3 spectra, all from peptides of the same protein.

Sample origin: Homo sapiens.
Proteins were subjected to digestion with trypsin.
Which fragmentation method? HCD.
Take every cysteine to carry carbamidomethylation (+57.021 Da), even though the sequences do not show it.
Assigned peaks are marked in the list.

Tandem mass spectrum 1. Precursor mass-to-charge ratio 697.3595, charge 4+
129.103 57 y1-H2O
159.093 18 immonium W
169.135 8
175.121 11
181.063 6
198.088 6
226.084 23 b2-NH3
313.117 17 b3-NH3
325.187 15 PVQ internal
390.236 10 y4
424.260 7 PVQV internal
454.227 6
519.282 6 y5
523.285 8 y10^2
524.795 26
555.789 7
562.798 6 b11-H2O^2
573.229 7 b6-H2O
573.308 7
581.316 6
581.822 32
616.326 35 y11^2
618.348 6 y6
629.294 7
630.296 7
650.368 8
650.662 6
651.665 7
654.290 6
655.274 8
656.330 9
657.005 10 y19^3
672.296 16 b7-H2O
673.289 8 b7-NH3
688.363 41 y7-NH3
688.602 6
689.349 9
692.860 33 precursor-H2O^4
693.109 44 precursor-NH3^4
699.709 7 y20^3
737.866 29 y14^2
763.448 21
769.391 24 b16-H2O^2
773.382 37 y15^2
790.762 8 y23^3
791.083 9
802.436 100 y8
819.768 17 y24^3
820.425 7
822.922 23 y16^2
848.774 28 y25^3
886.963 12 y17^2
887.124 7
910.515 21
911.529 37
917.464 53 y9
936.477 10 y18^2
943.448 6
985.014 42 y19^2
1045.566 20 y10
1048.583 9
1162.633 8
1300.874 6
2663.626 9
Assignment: QNSSSSVKPVQVAGADWKDPSVEGSVK (confident, 99%)

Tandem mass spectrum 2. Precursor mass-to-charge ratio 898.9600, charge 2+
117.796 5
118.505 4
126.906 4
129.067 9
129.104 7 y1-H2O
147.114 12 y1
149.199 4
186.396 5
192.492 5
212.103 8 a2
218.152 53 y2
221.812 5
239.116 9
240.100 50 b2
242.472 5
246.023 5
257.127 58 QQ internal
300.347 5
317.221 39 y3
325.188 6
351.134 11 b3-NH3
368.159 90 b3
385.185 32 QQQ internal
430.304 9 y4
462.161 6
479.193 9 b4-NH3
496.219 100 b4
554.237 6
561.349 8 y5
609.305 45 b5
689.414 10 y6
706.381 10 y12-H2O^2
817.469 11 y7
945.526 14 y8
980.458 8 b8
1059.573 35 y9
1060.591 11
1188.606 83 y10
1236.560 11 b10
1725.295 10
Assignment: [-17.0265]-QQQQIENQQQMLVAK (confident, 99%)

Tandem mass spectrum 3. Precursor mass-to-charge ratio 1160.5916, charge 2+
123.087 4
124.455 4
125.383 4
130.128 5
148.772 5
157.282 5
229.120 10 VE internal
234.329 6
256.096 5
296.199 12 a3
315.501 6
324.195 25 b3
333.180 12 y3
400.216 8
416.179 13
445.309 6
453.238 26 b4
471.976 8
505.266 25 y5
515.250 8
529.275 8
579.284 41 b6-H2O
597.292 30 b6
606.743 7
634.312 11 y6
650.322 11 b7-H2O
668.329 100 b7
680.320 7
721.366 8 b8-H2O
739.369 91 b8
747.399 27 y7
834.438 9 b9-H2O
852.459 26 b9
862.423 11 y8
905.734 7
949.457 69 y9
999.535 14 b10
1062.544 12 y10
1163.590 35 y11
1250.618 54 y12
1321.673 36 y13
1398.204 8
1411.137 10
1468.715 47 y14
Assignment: [-17.0265]-QLVESGAAIFASTISDIETAADK (confident, 99%)

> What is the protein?
Apoptosis-stimulating of p53 protein 1 (PPP1R13B, Q96KQ4).

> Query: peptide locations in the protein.
QQQQIENQQQMLVAK (138-152), QNSSSSVKPVQVAGADWKDPSVEGSVK (394-420), QLVESGAAIFASTISDIETAADK (972-994).

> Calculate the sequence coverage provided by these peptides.
6% of the sequence (65 out of 1090 residues).